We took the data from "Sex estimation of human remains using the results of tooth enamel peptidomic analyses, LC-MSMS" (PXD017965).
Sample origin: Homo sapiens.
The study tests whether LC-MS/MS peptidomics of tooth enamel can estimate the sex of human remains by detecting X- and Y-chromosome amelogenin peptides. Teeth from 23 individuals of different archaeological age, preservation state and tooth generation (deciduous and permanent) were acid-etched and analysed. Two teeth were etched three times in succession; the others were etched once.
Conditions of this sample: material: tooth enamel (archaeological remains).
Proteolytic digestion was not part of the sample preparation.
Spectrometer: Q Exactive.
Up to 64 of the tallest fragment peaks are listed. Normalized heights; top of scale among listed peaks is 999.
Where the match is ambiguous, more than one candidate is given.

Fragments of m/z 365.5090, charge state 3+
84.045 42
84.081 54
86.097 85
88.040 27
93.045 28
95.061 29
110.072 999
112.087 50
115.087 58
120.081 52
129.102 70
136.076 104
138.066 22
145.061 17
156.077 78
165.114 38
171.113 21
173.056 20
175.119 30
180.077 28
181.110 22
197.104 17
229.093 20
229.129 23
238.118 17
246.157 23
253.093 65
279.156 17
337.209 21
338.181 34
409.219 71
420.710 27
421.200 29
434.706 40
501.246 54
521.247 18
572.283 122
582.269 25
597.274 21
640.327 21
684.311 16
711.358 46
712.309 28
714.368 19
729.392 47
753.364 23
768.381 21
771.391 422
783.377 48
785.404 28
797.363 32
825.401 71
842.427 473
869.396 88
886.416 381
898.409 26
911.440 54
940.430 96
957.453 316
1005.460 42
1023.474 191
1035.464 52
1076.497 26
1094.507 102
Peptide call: HDGGRYYRA (99%)
Modifications: none; Formula: C47H67N17O14; Calculated monoisotopic mass: 1093.5053 Da; Precursor error: -0.2 ppm; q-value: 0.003; Protein: Collagen alpha-1(I) chain (COL1A1, P02452); Protein positions: 1210-1218; Observed mass: 1093.505 Da
Assignments:
* 88.04 = imm. D
* 110.07 = imm. H
* 112.09 = imm. R-NH3
* 136.08 = imm. Y
* 145.06 = DG-CO internal
* 173.06 = DG internal
* 229.13 = y2-NH3
* 246.16 = y2
* 253.09 = b2
* 409.22 = y3
* 572.28 = y4
* 711.36 = y5-NH3
* 768.38 = y6-NH3
* 785.40 = y6
* 825.40 = y7-NH3
* 842.43 = y7
* 940.43 = y8-NH3
* 957.45 = y8
* 1005.46 = b8
* 1094.51 = precursor